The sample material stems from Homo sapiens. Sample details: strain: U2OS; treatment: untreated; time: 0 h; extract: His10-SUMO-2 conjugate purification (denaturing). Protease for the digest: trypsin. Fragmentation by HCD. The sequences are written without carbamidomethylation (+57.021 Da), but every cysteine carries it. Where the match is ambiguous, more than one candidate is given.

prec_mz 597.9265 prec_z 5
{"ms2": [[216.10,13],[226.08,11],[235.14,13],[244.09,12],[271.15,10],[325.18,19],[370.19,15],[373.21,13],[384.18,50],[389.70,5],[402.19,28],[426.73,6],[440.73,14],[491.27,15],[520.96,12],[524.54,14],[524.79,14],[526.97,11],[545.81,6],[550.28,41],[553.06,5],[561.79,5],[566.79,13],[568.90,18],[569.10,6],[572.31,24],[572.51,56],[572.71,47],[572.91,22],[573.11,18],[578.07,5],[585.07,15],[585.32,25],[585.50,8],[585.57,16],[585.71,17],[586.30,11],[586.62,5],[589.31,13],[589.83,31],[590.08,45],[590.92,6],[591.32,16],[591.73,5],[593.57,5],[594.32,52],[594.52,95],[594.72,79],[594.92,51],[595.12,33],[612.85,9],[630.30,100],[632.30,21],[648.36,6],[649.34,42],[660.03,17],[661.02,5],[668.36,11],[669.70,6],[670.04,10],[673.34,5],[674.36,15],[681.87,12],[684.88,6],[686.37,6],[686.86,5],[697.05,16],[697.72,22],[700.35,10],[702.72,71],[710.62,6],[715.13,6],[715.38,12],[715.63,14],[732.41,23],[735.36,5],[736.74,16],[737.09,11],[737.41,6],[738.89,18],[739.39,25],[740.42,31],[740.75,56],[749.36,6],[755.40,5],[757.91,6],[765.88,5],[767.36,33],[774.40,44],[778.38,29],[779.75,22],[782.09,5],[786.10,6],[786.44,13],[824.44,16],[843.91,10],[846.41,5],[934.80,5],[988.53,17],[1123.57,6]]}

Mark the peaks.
{"630.30": "b5", "594.52": "precursor-NH3^5", "594.72": "precursor-NH3^5 iso1", "702.72": "y17+++", "740.75": "y18+++ iso1", "594.32": "precursor-H2O^5", "594.92": "precursor-NH3^5 iso2", "384.18": "b6++", "649.34": "y5", "550.28": "y4", "595.12": "precursor-NH3^5 iso3", "767.36": "b6", "740.42": "y18+++", "778.38": "y6", "402.19": "b3", "585.32": "y10-NH3++", "779.75": "b19+++", "325.18": "y5++", "988.53": "y8", "736.74": "b18+++", "824.44": "y20+++", "491.27": "y12+++", "440.73": "b7++", "786.44": "y19+++ iso1", "271.15": "b2", "757.91": "b12++", "786.10": "y19+++", "669.70": "y16+++", "684.88": "b11-NH3++", "389.70": "y6++"}

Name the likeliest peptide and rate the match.
RNMIDHIVLHREERVVPIEVCRSK (high)

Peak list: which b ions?
b2, b3, b5, b6, b7, b12, b18 and b19.

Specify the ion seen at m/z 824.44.
You are looking at y20+++ at m/z 824.44, which corresponds to the last 20 residues (DHIVLHREERVVPIEVCRSK), charge 3+.

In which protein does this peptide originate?
Zinc finger protein 462 (ZNF462, Q96JM2), residues 2267 to 2290.

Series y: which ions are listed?
y4, y5, y6, y8, y12, y16, y17, y18, y19 and y20.